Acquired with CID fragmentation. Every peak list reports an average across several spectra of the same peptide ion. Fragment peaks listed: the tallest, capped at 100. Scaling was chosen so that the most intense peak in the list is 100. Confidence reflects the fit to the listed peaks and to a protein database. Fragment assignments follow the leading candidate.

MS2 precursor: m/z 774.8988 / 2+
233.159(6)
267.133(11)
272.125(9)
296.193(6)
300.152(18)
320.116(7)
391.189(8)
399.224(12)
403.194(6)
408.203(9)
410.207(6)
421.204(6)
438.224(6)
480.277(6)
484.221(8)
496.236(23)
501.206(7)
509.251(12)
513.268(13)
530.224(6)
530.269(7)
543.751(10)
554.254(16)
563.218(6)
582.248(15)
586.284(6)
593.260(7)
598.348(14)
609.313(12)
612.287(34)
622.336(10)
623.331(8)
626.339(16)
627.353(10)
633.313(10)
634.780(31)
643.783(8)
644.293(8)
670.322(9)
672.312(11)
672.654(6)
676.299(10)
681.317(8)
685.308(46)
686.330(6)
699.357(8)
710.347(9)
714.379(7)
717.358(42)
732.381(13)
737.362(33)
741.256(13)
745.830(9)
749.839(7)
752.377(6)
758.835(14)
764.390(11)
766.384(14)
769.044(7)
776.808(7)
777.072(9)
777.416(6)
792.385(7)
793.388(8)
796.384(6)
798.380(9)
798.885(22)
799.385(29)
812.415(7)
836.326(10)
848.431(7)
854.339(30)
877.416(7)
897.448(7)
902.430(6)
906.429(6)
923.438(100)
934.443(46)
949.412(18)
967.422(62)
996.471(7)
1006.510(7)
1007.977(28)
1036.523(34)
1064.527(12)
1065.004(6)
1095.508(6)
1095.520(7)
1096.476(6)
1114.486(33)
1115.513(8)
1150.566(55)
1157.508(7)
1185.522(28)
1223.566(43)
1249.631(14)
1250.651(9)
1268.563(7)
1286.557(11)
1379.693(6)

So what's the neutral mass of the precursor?
1547.783 Da, i.e. (m/z − 1.00728) × 2.

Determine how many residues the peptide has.
The peptide has 14 residues.

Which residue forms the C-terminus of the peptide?
It is lysine (K).

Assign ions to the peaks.
300.15,b3
399.22,b4
408.20,y4
496.24,b5-NH3
509.25,y5
513.27,b5
598.35,a6
609.31,b6-NH3
622.34,y6
626.34,b6
627.35,b6 isotope
737.36,y7
766.38,parent-NH3++
812.42,b7
923.44,y8
1036.52,y9
1150.57,y10
1249.63,y11
1250.65,y11 isotope

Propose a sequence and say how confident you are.
GIEVNLWDITSSSK
Reliability: 99%

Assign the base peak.
m/z 923.438, ion y8, the last 8 residues (WDITSSSK), charge 1+.